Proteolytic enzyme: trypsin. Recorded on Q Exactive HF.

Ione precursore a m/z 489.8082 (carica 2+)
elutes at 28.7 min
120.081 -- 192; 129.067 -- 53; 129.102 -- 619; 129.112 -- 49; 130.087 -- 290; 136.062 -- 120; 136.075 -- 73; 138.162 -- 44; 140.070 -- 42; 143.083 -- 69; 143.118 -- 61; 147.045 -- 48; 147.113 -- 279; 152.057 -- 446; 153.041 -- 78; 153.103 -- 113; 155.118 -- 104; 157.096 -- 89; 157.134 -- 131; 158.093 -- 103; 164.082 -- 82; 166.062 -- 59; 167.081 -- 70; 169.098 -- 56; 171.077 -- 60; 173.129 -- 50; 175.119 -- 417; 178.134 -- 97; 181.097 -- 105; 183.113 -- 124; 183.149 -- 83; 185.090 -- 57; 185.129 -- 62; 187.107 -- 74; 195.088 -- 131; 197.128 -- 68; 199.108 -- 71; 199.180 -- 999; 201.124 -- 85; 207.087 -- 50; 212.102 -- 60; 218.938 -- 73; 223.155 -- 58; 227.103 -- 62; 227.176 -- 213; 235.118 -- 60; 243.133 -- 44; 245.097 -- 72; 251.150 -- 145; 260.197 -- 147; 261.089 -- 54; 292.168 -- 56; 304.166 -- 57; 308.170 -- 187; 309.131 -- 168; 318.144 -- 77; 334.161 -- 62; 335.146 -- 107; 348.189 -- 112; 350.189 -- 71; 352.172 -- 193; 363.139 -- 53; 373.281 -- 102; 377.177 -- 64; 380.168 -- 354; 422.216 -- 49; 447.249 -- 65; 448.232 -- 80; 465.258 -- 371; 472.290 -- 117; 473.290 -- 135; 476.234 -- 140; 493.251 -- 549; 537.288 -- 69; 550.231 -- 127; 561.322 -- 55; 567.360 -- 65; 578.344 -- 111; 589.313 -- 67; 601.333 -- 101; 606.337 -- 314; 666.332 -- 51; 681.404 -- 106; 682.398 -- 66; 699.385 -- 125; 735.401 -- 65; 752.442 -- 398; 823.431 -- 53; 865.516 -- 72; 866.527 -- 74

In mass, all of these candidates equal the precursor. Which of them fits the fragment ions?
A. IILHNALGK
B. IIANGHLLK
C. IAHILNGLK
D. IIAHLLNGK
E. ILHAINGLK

Option B: IIANGHLLK.

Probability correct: 0.99
Matched peaks:
- y1+, 147.113
- y2+, 260.197
- y3+, 373.281
- y5+, 567.360
- y6+, 681.404
- y7+, 752.442
- b2+, 227.176
- b6+, 606.337
- y1-H2O+, 129.102
- y1-NH3+, 130.087
- b6-NH3+, 589.313
- a2+, 199.180
- a6+, 578.344
- int GHL, 308.170
- int NGH, 309.131
- int ANGH, 380.168
- int NGHL, 422.216